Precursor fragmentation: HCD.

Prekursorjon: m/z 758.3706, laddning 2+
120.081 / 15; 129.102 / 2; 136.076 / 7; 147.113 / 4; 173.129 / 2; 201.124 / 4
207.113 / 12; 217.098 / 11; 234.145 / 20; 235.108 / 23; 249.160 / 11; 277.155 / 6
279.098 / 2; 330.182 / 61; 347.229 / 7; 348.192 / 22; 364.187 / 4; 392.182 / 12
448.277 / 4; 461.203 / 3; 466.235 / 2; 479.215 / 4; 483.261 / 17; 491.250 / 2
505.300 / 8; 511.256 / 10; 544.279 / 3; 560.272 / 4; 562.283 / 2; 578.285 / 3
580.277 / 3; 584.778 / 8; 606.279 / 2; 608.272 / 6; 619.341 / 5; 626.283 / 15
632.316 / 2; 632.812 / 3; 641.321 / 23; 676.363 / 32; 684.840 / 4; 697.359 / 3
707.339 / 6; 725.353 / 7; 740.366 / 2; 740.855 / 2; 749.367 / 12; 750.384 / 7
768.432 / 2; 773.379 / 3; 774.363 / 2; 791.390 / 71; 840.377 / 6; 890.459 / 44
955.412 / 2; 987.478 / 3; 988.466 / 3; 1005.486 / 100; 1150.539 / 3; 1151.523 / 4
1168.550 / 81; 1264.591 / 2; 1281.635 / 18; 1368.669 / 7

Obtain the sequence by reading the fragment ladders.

The precursor sits at m/z 758.3706 with charge 2+, so the neutral mass is 1514.727 Da.

y series, C-terminal end first, starting from the mass of water plus a proton (19.018):
y1 147.113: +128.095 = K
y2 234.145: +87.032 = S
y3 347.229: +113.084 = L/I
y4 448.277: +101.048 = T
y5 505.300: +57.023 = G
y6 619.341: +114.041 = N
y7 676.363: +57.022 = G
y8 791.390: +115.027 = D
y9 890.459: +99.069 = V
y10 1005.486: +115.027 = D
y11 1168.550: +163.064 = Y
y12 1281.635: +113.085 = L/I
y13 1368.669: +87.034 = S
Difference between MH+ and the last y ion: 147.06 = F

The b ladder begins at 1.007 (a proton) and is read from the N-terminus:
b2 235.108: +234.101 = a gap that fits A + Y, or F + S, or H + P (order open)
b3 348.192: +113.084 = L/I
b4 511.256: +163.064 = Y
b5 626.283: +115.027 = D
b6 725.353: +99.070 = V
b7 840.377: +115.024 = D

We match the spectrum to FSLYDVDGNGTISK, calculated mass 1514.725 Da. These steps cannot tell L from I.

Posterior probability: 0.99
Ion assignments: 120.081 F immonium | 129.102 y1-H2O+ | 136.076 Y immonium | 147.113 y1+ | 173.129 int(SL-CO) | 201.124 int(SL) | 207.113 a2+ | 217.098 b2-H2O+ | 234.145 y2+ | 235.108 b2+ | 249.160 int(LY-CO) | 277.155 int(LY) | 279.098 int(YD) | 330.182 b3-H2O+ | 347.229 y3+ | 348.192 b3+ | 364.187 int(SLY) | 392.182 int(LYD) | 448.277 y4+ | 479.215 int(SLYD) | 483.261 a4+ | 491.250 int(LYDV) | 505.300 y5+ | 511.256 b4+ | 584.778 y11++ | 608.272 b5-H2O+ | 619.341 y6+ | 626.283 b5+ | 632.316 y12-H2O++ | 632.812 y12-NH3++ | 641.321 y12++ | 676.363 y7+ | 684.840 y13++ | 697.359 a6+ | 707.339 b6-H2O+ | 725.353 b6+ | 749.367 precursor-H2O++ | 773.379 y8-H2O+ | 774.363 y8-NH3+ | 791.390 y8+ | 840.377 b7+ | 890.459 y9+ | 987.478 y10-H2O+ | 988.466 y10-NH3+ | 1005.486 y10+ | 1150.539 y11-H2O+ | 1168.550 y11+ | 1264.591 b12-H2O+ | 1281.635 y12+ | 1368.669 y13+